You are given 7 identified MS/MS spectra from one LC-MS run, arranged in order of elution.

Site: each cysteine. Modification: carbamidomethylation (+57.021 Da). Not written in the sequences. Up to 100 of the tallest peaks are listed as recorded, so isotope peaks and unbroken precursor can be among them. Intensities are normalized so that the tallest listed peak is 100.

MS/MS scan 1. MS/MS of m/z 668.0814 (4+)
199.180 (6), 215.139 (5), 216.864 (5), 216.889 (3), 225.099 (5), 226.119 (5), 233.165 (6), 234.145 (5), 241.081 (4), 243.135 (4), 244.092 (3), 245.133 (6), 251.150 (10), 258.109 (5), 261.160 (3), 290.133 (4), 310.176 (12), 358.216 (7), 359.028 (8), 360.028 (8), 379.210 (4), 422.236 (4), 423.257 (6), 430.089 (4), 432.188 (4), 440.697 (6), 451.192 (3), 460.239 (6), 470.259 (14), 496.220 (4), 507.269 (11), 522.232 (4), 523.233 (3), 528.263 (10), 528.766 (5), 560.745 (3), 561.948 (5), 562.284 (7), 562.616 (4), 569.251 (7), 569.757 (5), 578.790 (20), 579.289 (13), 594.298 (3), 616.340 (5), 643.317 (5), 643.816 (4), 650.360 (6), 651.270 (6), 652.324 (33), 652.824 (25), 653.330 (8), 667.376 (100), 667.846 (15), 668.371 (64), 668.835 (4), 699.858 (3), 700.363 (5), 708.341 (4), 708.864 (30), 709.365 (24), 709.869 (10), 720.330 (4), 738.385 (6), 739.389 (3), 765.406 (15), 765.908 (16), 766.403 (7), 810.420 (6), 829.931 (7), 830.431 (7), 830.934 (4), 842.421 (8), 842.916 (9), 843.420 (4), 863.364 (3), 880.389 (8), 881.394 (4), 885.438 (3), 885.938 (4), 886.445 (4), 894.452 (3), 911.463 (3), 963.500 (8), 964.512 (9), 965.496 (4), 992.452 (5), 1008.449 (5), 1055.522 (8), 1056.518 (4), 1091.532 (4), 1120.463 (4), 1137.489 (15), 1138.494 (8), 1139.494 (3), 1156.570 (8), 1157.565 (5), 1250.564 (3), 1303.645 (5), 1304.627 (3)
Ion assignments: 234.145 -> y2 +SK; 460.239 -> y4 +PE; 616.340 -> y5 +R; 810.420 -> y7 +GH; 911.463 -> y8 +T; 1055.522 -> y10 +GS; 528.263 -> y10++; 1156.570 -> y11 +T; 578.790 -> y11++; 1303.645 -> y12 +F; 652.324 -> y12++; 708.864 -> y13++ +I; 765.406 -> y14++ +I; 829.931 -> y15++ +E; 251.150 -> b2 +IH; 379.210 -> b4 +GA; 507.269 -> b5 +Q; 594.298 -> b6 +S; 708.341 -> b7 +N; 880.389 -> b9 +GD; 440.697 -> b9++; 1008.449 -> b10 +Q; 1137.489 -> b11 +E; 569.251 -> b11++; 1250.564 -> b12 +I; 894.452 -> y8-NH3; 643.317 -> y12-H2O++; 699.858 -> y13-H2O++; 885.438 -> y16-NH3++; 245.133 -> b5-H2O++; 863.364 -> b9-NH3; 432.188 -> b9-NH3++; 496.220 -> b10-NH3++; 1120.463 -> b11-NH3; 215.139 -> internal EI-CO; 233.165 -> internal IF-CO; 243.135 -> internal EI; 244.092 -> internal DQ; 258.109 -> internal QE; 261.160 -> internal IF; 528.766 -> y10++ M+1; 569.757 -> b11++ M+1; 579.289 -> y11++ M+1; 643.816 -> y12-H2O++ M+1; 652.824 -> y12++ M+1; 653.330 -> y12++ M+2; 700.363 -> y13-H2O++ M+1; 709.365 -> y13++ M+1; 709.869 -> y13++ M+2; 765.908 -> y14++ M+1; 766.403 -> y14++ M+2; 830.431 -> y15++ M+1; 830.934 -> y15++ M+2; 881.394 -> b9 M+1; 885.938 -> y16-NH3++ M+1; 886.445 -> y16-NH3++ M+2; 1056.518 -> y10 M+1; 1138.494 -> b11 M+1; 1139.494 -> b11 M+2; 1157.565 -> y11 M+1
Possible sequences:
1. IHGAQSNGDQEIIFTGSTGHRPESK as its M+3 isotope	0.99
Explained intensity: 55% | Backbone bonds with an ion: 17 of 24 | Residues whose order the peaks leave open: I1-H2, G3-A4, G8-D9, G16-S17, G19-H20, P22-E23, S24-K25

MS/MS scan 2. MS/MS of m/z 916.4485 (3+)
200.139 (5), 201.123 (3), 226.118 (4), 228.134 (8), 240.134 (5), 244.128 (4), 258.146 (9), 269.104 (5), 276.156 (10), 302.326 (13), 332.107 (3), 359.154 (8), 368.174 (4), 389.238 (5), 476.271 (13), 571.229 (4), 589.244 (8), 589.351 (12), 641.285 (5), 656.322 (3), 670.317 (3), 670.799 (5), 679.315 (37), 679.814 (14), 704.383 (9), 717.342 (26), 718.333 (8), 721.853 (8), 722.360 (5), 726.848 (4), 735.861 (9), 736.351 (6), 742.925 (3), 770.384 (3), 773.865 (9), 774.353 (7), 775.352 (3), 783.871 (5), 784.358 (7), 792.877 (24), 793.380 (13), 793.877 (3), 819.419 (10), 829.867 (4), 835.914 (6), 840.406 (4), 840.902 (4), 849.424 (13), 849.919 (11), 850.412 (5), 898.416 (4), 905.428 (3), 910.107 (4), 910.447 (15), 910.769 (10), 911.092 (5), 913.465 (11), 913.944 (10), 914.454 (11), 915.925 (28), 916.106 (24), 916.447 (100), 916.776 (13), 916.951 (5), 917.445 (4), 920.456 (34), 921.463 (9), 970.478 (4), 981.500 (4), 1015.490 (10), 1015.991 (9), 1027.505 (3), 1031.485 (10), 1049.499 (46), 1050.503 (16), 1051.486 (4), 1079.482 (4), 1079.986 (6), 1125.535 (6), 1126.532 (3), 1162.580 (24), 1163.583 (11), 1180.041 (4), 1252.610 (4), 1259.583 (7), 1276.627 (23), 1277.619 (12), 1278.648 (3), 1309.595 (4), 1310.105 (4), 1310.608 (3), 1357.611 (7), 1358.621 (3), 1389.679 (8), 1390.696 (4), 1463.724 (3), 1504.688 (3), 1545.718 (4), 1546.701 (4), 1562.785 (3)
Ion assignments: 276.156 -> y2 +EK; 389.238 -> y3 +I; 476.271 -> y4 +S; 589.351 -> y5 +L; 704.383 -> y6 +D; 819.419 -> y7 +D; 920.456 -> y8 +T; 1049.499 -> y9 +E; 1162.580 -> y10 +L; 1276.627 -> y11 +N; 1015.490 -> y20++; 1309.595 -> y25++; 244.128 -> b2 +KD; 359.154 -> b3 +D; 589.244 -> b5 +TE; 717.342 -> b6 +K; 913.465 -> b8 +PV; 970.478 -> b9 +G; 1027.505 -> b10 +G; 1357.611 -> b14; 679.315 -> b14++; 735.861 -> b15++ +L; 792.877 -> b16++ +N; 849.424 -> b17++ +L; 913.944 -> b18++ +E; 1079.482 -> b21++ +TDD; 258.146 -> y2-H2O; 1031.485 -> y9-H2O; 1259.583 -> y11-NH3; 226.118 -> b2-H2O; 571.229 -> b5-H2O; 670.317 -> b14-H2O++; 670.799 -> b14-NH3++; 726.848 -> b15-H2O++; 783.871 -> b16-H2O++; 784.358 -> b16-NH3++; 840.406 -> b17-H2O++; 840.902 -> b17-NH3++; 910.107 -> parent-H2O+++; 910.447 -> parent-NH3+++; 200.139 -> internal LN-CO; 201.123 -> internal LS; 228.134 -> internal LN; 332.107 -> internal DDT; 679.814 -> b14++ M+1; 793.380 -> b16++ M+1; 793.877 -> b16++ M+2; 849.919 -> b17++ M+1; 921.463 -> y8 M+1; 1015.991 -> y20++ M+1; 1050.503 -> y9 M+1; 1079.986 -> b21++ M+1; 1163.583 -> y10 M+1; 1310.105 -> y25++ M+1; 1310.608 -> y25++ M+2; 1358.621 -> b14 M+1
Possible sequences:
1. KDDTEKPVGGTGGDLNLETDDLSIEK as its M+1 isotope	0.99
Explained intensity: 61% | Backbone bonds with an ion: 19 of 25 | Residues whose order the peaks leave open: T4-E5, P7-V8, T11-D14, E25-K26

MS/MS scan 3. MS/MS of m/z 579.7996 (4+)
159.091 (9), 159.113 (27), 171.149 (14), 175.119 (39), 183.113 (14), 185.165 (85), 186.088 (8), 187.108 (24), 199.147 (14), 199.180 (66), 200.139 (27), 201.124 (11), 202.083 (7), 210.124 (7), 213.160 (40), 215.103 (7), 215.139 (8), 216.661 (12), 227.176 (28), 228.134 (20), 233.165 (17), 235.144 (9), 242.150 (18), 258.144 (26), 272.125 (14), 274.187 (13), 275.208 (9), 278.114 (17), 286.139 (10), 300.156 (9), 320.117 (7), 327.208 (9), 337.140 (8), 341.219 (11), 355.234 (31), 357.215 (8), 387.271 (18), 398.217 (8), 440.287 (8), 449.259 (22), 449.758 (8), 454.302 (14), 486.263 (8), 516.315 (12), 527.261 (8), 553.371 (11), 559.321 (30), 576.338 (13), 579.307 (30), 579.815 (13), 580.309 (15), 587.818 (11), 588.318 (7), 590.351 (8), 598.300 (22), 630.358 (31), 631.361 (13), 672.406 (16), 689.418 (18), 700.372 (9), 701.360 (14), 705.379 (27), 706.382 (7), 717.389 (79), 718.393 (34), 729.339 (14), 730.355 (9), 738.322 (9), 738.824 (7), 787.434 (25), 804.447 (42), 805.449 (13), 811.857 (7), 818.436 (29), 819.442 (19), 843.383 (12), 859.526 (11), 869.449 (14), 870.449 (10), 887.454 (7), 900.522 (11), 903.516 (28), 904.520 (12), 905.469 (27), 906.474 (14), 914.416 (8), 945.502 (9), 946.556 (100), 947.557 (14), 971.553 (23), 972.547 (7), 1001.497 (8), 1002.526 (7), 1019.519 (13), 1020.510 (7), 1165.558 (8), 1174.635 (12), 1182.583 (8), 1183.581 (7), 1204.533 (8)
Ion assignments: 275.208 -> y2 +KK; 159.113 -> y4+++ +TV; 590.351 -> y5 +D; 705.379 -> y6 +D; 804.447 -> y7 +V; 903.516 -> y8 +V; 1174.635 -> y11 +GDV; 587.818 -> y11++; 398.217 -> b3 +FLH; 527.261 -> b4 +E; 598.300 -> b5 +A; 729.339 -> b6 +M; 843.383 -> b7 +N; 914.416 -> b8 +A; 233.165 -> a2; 588.318 -> y11++ M+1; 706.382 -> y6 M+1; 805.449 -> y7 M+1; 904.520 -> y8 M+1
Possible sequences:
1. FLHEAMNANLGDVVVDDTVKK as its M+1 isotope	0.99
Explained intensity: 17% | Backbone bonds with an ion: 13 of 20 | Residues whose order the peaks leave open: F1-H3, N9-L10, G11-V13, T18-V19

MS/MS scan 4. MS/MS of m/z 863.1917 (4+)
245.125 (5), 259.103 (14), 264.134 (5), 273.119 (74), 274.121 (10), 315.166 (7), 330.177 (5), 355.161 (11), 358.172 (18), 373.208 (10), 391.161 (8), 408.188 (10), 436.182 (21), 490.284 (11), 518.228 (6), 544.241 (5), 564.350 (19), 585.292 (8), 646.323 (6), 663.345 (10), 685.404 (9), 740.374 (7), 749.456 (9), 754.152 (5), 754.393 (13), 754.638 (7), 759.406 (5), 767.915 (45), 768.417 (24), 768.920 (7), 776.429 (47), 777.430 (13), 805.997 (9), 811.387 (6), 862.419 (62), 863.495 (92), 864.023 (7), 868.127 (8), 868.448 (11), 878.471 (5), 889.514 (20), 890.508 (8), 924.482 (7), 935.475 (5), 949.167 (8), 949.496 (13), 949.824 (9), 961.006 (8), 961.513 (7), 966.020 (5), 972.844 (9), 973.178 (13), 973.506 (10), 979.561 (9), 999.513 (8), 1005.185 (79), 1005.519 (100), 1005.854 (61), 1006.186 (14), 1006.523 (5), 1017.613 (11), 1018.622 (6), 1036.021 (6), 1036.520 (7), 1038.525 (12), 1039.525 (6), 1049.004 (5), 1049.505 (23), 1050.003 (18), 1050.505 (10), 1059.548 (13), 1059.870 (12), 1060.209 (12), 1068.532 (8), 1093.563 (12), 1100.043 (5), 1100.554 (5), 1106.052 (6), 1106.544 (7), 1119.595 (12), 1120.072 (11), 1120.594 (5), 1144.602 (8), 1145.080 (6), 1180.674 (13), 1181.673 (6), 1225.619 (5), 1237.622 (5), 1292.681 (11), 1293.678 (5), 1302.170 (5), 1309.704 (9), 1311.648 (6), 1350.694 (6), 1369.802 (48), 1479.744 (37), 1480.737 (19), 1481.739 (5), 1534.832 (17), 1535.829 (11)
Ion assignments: 564.350 -> y4; 776.429 -> y6 +PD; 889.514 -> y7 +I; 1017.613 -> y8 +K; 1180.674 -> y9 +Y; 1309.704 -> y10 +E; 1534.832 -> y12 +PQ; 767.915 -> y12++; 961.006 -> y16++; 868.127 -> y22+++; 949.167 -> y25+++ +GSV; 972.844 -> y26+++ +A; 1005.185 -> y27+++ +P; 1059.548 -> y28+++ +Y; 273.119 -> b3 +SGQ; 436.182 -> b4 +Y; 759.406 -> y6-NH3; 1292.681 -> y10-NH3; 245.125 -> a3; 408.188 -> a4; 315.166 -> internal AGSV; 355.161 -> internal EPQ; 518.228 -> internal PQEY; 646.323 -> internal PQEYK; 274.121 -> b3 M+1; 768.417 -> y12++ M+1; 768.920 -> y12++ M+2; 777.430 -> y6 M+1; 949.496 -> y25+++ M+1; 949.824 -> y25+++ M+2; 961.513 -> y16++ M+1; 973.178 -> y26+++ M+1; 973.506 -> y26+++ M+2; 1005.519 -> y27+++ M+1; 1005.854 -> y27+++ M+2; 1006.186 -> y27+++ M+3; 1018.622 -> y8 M+1; 1181.673 -> y9 M+1; 1293.678 -> y10-NH3 M+1; 1535.829 -> y12 M+1
Possible sequences:
1. SGQYPAGSVPLRAEDGSLEPQEYKIPDLYLR as its M+1 isotope	0.99
Explained intensity: 52% | Backbone bonds with an ion: 13 of 30 | Residues whose order the peaks leave open: S1-Q3, G7-V9, P10-D15, G16-E19, P20-Q21, P26-D27, L28-R31

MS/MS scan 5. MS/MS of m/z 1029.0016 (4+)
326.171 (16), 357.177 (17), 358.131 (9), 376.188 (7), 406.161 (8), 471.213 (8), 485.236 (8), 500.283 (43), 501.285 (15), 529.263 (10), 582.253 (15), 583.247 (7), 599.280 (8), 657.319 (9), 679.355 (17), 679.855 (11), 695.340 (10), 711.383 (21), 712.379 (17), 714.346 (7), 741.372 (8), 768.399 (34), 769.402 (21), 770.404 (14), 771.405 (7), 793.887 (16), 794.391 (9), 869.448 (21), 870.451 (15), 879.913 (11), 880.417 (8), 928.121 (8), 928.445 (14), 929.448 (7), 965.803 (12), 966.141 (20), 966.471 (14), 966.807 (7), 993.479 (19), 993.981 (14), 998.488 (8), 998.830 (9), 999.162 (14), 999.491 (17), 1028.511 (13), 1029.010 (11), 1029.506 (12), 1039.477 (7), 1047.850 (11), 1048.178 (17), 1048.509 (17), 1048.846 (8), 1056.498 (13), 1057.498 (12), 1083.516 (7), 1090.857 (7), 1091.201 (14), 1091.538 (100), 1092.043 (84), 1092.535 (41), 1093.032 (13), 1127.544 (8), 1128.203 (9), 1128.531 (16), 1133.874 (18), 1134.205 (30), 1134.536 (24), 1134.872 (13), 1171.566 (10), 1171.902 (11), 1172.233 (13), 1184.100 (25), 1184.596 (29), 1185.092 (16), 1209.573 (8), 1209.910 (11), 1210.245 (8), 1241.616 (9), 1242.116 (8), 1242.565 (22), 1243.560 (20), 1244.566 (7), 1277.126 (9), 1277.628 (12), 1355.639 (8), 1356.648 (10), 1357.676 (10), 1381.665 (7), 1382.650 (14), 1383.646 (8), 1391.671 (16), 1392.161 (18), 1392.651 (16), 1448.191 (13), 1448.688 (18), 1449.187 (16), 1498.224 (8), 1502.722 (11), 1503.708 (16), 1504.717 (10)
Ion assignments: 1357.676 -> y11; 679.355 -> y11++; 793.887 -> y13++ +ND; 879.913 -> y15++ +GD; 993.479 -> y18++ +GAV; 1091.538 -> y20++ +PV; 1184.100 -> y22++ +GK; 1241.616 -> y23++ +D; 1277.126 -> y24++ +A; 1391.671 -> y26++ +ND; 928.121 -> y26+++; 1448.191 -> y27++ +I; 965.803 -> y27+++; 1047.850 -> y29+++ +FV; 1090.857 -> y30+++ +E; 1133.874 -> y31+++ +E; 1171.566 -> y32+++ +L; 1209.573 -> y33+++ +N; 357.177 -> b4; 485.236 -> b5 +Q; 599.280 -> b6 +N; 1127.544 -> b22++; 1382.650 -> y26-H2O++; 582.253 -> b6-NH3; 695.340 -> b7-NH3; 1083.516 -> b21-NH3++; 376.188 -> internal EFV; 406.161 -> internal EEF; 679.855 -> y11++ M+1; 794.391 -> y13++ M+1; 880.417 -> y15++ M+1; 966.141 -> y27+++ M+1; 966.471 -> y27+++ M+2; 966.807 -> y27+++ M+3; 993.981 -> y18++ M+1; 1048.178 -> y29+++ M+1; 1048.509 -> y29+++ M+2; 1048.846 -> y29+++ M+3; 1091.201 -> y30+++ M+1; 1092.043 -> y20++ M+1; 1134.205 -> y31+++ M+1; 1134.536 -> y31+++ M+2; 1134.872 -> y31+++ M+3; 1171.902 -> y32+++ M+1; 1172.233 -> y32+++ M+2; 1184.596 -> y22++ M+1; 1185.092 -> y22++ M+2; 1209.910 -> y33+++ M+1; 1210.245 -> y33+++ M+2; 1242.116 -> y23++ M+1; 1277.628 -> y24++ M+1; 1448.688 -> y27++ M+1; 1449.187 -> y27++ M+2
Possible sequences:
1. GAIDQNLEEFVINDADGKPVGAVGDNDAFVLYNFRGDR as its M+2 isotope	0.90
Explained intensity: 56% | Backbone bonds with an ion: 17 of 37 | Residues whose order the peaks leave open: G1-D4, F10-V11, N13-D14, G17-K18, P19-V20, G21-A22, G24-D25, N26-D27, A28-R38

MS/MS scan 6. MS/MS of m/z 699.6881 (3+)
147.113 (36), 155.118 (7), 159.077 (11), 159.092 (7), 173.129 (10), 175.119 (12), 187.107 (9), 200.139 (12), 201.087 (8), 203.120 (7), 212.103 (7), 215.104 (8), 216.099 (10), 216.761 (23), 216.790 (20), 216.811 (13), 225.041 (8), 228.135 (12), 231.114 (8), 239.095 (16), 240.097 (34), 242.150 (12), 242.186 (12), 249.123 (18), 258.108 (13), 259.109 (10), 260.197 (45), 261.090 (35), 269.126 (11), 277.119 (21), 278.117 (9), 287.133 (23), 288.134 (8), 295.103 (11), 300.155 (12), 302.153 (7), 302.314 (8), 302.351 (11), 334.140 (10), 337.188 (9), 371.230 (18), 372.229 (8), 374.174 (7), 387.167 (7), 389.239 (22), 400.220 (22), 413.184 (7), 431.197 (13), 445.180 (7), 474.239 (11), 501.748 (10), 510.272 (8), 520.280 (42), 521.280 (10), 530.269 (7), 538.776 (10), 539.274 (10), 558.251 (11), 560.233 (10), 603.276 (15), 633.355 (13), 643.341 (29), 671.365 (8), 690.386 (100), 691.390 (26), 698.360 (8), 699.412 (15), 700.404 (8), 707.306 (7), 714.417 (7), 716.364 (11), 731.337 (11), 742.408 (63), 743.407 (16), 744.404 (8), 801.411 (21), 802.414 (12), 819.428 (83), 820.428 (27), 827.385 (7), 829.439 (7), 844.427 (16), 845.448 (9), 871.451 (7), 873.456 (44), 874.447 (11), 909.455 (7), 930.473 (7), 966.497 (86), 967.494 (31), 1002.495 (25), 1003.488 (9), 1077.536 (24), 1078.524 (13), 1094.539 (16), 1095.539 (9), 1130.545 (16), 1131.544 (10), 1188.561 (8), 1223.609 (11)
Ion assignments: 147.113 -> y1 +K; 260.197 -> y2 +L; 389.239 -> y3 +E; 520.280 -> y4 +M; 633.355 -> y5 +L; 690.386 -> y6 +G; 819.428 -> y7 +E; 966.497 -> y8 +F; 1223.609 -> y10 +EQ; 159.077 -> b2 +AS; 287.133 -> b3 +Q; 400.220 -> b4 +L; 643.341 -> b6 +KD; 742.408 -> b7 +V; 873.456 -> b8 +M; 1002.495 -> b9 +E; 501.748 -> b9++; 1130.545 -> b10 +Q; 242.186 -> y2-H2O; 371.230 -> y3-H2O; 337.188 -> y6-NH3++; 801.411 -> y7-H2O; 1077.536 -> y9-NH3; 538.776 -> y9-H2O++; 539.274 -> y9-NH3++; 269.126 -> b3-H2O; 714.417 -> a7; 187.107 -> internal DV-CO; 203.120 -> internal VM-CO; 215.104 -> internal DV; 216.099 -> internal SQ; 231.114 -> internal VM; 240.097 -> internal EQ-H2O; 242.150 -> internal QL; 249.123 -> internal FE-CO; 258.108 -> internal EQ; 259.109 -> internal FE-H2O; 261.090 -> internal ME; 277.119 -> internal FE; 300.155 -> internal EGL; 302.153 -> internal GLM; 334.140 -> internal FEG; 374.174 -> internal LME; 431.197 -> internal EGLM; 474.239 -> internal KDVM; 288.134 -> b3 M+1; 521.280 -> y4 M+1; 691.390 -> y6 M+1; 743.407 -> b7 M+1; 744.404 -> b7 M+2; 802.414 -> y7-H2O M+1; 820.428 -> y7 M+1; 967.494 -> y8 M+1; 1131.544 -> b10 M+1
Possible sequences:
1. ASQLKDVMEQFEGLMELK as its M+1 isotope	0.99
Explained intensity: 72% | Backbone bonds with an ion: 15 of 17 | Residues whose order the peaks leave open: A1-S2, K5-D6

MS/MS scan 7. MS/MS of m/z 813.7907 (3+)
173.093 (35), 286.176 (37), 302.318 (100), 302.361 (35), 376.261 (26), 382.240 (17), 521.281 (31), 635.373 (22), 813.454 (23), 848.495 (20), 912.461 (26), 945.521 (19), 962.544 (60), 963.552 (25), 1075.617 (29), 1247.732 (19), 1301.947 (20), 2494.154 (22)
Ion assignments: 521.281 -> y4; 848.495 -> y7 +TLL; 962.544 -> y8 +N; 1075.617 -> y9 +I; 1247.732 -> y11 +TA; 173.093 -> b2 +TA; 286.176 -> b3 +L; 945.521 -> y8-NH3; 813.454 -> parent+++; 963.552 -> y8 M+1
Possible sequences:
1. TALMLAAITGFTTAINTLLFQAR as its M+1 isotope	0.90
Explained intensity: 53% | Backbone bonds with an ion: 7 of 22 | Residues whose order the peaks leave open: T1-A2, M4-T12, T13-A14, T17-L19, F20-R23

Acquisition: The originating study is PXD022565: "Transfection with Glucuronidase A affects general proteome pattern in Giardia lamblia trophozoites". Species: Giardia duodenalis assemblage B. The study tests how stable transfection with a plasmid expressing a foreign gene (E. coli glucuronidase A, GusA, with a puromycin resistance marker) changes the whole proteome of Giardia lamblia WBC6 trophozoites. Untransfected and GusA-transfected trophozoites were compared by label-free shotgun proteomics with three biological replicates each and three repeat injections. Enzyme used for proteolysis: trypsin. Which instrument and fragmentation? Q Exactive HF and HCD.